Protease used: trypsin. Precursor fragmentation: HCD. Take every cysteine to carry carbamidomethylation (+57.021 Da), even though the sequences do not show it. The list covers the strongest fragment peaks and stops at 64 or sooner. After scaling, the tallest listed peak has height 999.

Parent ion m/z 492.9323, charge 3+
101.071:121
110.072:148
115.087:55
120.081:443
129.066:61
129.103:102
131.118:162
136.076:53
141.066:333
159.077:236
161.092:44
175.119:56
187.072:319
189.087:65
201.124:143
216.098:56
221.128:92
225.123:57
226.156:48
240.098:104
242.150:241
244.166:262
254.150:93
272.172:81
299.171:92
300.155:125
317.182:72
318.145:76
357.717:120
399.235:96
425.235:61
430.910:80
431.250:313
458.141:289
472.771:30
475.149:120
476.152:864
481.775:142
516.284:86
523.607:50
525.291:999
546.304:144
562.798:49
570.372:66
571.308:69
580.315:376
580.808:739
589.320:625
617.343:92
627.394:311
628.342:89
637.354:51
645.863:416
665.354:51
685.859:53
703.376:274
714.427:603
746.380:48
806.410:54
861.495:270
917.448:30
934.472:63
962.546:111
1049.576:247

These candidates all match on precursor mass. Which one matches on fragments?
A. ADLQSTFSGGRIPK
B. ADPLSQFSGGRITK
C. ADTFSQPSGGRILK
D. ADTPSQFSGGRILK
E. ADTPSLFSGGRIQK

Option A, ADLQSTFSGGRIPK.

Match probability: 0.99
Fragment matches: 244.17 = y2, 570.37 = y5, 627.39 = y6, 714.43 = y7, 357.72 = y7^2+, 861.50 = y8, 431.25 = y8^2+, 962.55 = y9, 481.78 = y9^2+, 1049.58 = y10, 525.29 = y10^2+, 589.32 = y11^2+, 645.86 = y12^2+, 430.91 = y12^3+, 703.38 = y13^2+, 187.07 = b2, 300.16 = b3, 129.10 = y1-H2O, 226.16 = y2-H2O, 472.77 = y9-H2O^2+, 516.28 = y10-H2O^2+, 580.32 = y11-H2O^2+, 580.81 = y11-NH3^2+, 637.35 = y12-NH3^2+, 159.08 = a2, 161.09 = ST-CO internal, 189.09 = ST internal, 216.10 = QS internal, 242.15 = LQ internal, 101.07 = imm Q, 120.08 = imm F